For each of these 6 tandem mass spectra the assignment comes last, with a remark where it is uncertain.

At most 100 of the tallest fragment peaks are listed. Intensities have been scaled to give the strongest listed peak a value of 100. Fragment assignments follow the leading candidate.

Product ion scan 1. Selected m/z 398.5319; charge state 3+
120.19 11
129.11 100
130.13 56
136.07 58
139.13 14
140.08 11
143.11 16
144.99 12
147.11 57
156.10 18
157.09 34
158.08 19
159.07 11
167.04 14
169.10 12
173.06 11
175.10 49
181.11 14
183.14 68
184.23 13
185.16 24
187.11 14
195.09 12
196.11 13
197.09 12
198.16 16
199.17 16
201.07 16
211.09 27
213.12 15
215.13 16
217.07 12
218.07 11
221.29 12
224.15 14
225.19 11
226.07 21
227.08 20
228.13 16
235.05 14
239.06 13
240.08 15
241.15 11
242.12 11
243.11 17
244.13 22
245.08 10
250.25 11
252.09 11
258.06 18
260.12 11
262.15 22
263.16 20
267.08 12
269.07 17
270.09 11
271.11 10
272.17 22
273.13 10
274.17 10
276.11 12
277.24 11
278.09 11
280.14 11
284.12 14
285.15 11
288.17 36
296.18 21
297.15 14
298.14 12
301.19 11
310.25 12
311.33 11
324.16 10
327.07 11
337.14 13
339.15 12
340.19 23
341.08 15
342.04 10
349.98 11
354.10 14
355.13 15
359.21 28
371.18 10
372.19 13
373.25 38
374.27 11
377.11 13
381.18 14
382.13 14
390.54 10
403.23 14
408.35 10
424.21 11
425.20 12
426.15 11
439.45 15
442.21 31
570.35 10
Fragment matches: 129.11 = y1-H2O; 147.11 = y1; 157.09 = a2; 185.16 = b2; 276.11 = y2; 373.25 = y3; 374.27 = y3 isotope; 442.21 = y4-H3PO4
Interpretation: SPIEVKS[Phospho]PEK [75%] / S[Phospho]PIEVKSPEK [20%]
Localization is not certain.
Taxon: Mus musculus; Measured neutral mass: 1192.574 Da

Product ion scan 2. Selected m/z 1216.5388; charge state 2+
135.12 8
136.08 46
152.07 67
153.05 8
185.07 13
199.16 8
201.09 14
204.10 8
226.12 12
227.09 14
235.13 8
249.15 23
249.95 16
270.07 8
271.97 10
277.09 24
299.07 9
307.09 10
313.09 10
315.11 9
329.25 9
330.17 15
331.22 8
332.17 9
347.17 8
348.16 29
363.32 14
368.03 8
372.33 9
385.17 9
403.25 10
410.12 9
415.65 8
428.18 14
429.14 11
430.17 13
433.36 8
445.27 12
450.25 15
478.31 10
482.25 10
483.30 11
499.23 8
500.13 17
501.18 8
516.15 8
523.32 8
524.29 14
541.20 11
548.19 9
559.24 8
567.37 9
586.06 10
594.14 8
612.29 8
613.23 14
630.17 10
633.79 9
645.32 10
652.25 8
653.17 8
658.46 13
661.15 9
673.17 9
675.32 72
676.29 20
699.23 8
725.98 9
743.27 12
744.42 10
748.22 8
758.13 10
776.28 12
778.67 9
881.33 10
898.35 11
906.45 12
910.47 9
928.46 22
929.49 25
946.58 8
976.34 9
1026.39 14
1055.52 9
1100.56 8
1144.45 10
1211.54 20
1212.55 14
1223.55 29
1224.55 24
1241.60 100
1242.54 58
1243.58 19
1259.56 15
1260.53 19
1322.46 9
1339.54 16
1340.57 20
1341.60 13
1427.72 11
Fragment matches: none
Interpretation: no peptide assigned
Measured neutral mass: 2431.063 Da

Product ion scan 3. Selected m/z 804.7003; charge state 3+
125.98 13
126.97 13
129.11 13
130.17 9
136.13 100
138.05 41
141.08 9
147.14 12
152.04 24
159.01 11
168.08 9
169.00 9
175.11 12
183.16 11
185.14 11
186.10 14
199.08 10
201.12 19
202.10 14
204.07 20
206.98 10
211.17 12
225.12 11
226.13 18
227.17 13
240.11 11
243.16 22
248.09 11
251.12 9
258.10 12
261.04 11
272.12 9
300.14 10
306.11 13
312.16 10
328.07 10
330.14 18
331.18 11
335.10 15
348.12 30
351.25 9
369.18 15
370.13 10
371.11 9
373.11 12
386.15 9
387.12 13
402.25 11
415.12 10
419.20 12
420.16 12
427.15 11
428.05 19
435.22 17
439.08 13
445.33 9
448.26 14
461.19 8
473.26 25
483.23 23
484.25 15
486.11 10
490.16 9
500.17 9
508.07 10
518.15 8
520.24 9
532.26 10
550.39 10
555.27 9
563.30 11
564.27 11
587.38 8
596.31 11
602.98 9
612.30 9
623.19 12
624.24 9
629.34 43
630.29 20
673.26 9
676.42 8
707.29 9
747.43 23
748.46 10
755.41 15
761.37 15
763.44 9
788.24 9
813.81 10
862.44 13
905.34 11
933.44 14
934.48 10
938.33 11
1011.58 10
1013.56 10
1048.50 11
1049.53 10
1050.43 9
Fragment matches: none
Interpretation: not identified
Measured neutral mass: 2411.079 Da

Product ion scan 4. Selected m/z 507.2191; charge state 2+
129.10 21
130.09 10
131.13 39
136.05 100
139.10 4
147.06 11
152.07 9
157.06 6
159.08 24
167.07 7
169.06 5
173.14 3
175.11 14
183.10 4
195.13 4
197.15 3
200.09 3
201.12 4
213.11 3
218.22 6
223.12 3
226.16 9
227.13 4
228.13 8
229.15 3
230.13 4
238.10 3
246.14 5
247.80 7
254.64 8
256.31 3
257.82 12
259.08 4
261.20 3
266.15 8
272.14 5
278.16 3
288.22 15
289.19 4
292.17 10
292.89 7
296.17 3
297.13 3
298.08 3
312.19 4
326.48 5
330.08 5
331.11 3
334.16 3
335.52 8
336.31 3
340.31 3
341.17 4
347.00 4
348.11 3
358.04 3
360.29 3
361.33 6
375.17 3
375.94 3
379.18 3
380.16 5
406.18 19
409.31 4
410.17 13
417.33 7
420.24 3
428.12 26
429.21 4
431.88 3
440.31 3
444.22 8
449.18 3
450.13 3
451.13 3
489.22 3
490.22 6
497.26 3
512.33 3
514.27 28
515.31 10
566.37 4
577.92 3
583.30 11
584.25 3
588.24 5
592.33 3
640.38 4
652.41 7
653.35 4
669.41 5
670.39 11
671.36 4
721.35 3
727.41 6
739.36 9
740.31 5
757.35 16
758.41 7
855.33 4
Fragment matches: 131.13 = a2; 159.08 = b2; 175.11 = y1; 228.13 = b3-H2O; 246.14 = b3; 257.82 = y4^2; 288.22 = y2; 292.17 = y5-H3PO4^2; 417.33 = y3; 428.12 = y7^2; 514.27 = y4; 515.31 = y4 isotope; 583.30 = y5-H3PO4; 584.25 = y5-H3PO4 isotope; 670.39 = y6-H3PO4; 671.36 = y6-H3PO4 isotope; 757.35 = y7-H3PO4; 758.41 = y7-H3PO4 isotope; 855.33 = y7
Interpretation: SASSS[Phospho]PEIR [95%]
Precursor mass error: +1.0 ppm; Taxon: Mus musculus; Measured neutral mass: 1012.424 Da; Order not shown by the fragments: S1-A2, S4-S5

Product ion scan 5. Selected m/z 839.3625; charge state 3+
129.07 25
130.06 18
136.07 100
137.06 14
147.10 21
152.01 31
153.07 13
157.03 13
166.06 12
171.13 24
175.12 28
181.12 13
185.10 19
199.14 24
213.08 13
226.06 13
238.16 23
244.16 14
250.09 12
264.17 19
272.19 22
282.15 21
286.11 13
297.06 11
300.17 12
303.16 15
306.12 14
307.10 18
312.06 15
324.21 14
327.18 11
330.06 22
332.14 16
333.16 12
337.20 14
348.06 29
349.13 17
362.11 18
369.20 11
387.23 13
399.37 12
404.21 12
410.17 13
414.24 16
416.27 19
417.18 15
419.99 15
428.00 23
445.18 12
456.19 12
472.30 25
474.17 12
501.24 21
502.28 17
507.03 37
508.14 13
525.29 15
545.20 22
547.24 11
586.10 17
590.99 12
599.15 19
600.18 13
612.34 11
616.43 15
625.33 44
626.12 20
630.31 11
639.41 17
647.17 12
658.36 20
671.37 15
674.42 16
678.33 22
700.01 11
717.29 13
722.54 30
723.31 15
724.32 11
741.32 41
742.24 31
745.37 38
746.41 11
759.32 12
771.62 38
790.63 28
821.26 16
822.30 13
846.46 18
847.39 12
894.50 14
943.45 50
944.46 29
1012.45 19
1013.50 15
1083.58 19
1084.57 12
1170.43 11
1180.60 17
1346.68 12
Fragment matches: 152.01 = y3^2; 175.12 = y1; 286.11 = y3-NH3; 303.16 = y3; 414.24 = y4-NH3 or a5; 501.24 = a6; 507.03 = y10-H3PO4^2; 545.20 = y5; 658.36 = y6; 674.42 = y13-H3PO4^2; 745.37 = y7; 746.41 = y7 isotope; 771.62 = y14^2 or y15-H3PO4^2; 846.46 = y8; 847.39 = y8 isotope; 943.45 = y9; 944.46 = y9 isotope; 1012.45 = y10-H3PO4; 1013.50 = y10-H3PO4 isotope; 1083.58 = y11-H3PO4; 1084.57 = y11-H3PO4 isotope; 1180.60 = y12-H3PO4
Interpretation: AAPTTSSSSSPPS[Phospho]PAS[Phospho]PTSLNQGAR [90%]
Precursor mass error: +1.1 ppm; Taxon: Mus musculus; Measured neutral mass: 2515.066 Da; Order not shown by the fragments: A1-S16, N21-Q22, G23-A24

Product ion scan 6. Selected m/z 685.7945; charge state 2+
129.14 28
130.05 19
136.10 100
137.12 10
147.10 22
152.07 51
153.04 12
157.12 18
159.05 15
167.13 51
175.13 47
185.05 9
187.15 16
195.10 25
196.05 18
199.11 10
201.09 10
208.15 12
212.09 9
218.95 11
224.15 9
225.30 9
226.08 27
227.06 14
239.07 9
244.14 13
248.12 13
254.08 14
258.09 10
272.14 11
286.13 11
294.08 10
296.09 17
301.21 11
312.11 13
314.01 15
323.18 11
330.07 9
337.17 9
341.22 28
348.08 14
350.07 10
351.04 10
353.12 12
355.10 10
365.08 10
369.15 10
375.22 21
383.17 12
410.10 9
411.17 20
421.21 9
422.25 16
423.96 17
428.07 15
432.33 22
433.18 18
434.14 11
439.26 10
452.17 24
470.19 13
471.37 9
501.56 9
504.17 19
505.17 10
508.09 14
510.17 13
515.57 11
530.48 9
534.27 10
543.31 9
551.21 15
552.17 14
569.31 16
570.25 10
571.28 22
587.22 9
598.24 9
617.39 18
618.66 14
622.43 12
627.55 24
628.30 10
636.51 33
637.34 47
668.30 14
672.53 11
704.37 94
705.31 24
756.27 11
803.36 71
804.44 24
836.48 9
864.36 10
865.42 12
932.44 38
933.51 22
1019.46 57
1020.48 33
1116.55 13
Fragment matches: 157.12 = y1-H2O or b2-H3PO4; 175.13 = y1; 254.08 = b3-H3PO4; 286.13 = y2-H2O; 341.22 = b4-H3PO4; 375.22 = y3; 411.17 = a4; 439.26 = b4; 470.19 = b5-H3PO4; 504.17 = y4; 569.31 = b6-H3PO4; 617.39 = y5; 636.51 = precursor-H3PO4^2; 704.37 = y6; 705.31 = y6 isotope; 803.36 = y7; 804.44 = y7 isotope; 932.44 = y8; 933.51 = y8 isotope; 1019.46 = y9; 1020.48 = y9 isotope; 1116.55 = y10
Interpretation: SS[Phospho]PSEVSLEAER [70%] / S[Phospho]SPSEVSLEAER [30%]
Localization is not certain.
Taxon: Mus musculus; Measured neutral mass: 1369.574 Da

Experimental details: Source species: Mus musculus. The mass spectrometer used for acquisition was Orbitrap Fusion Lumos. The fragment scans are low resolution (about ±0.5 m/z).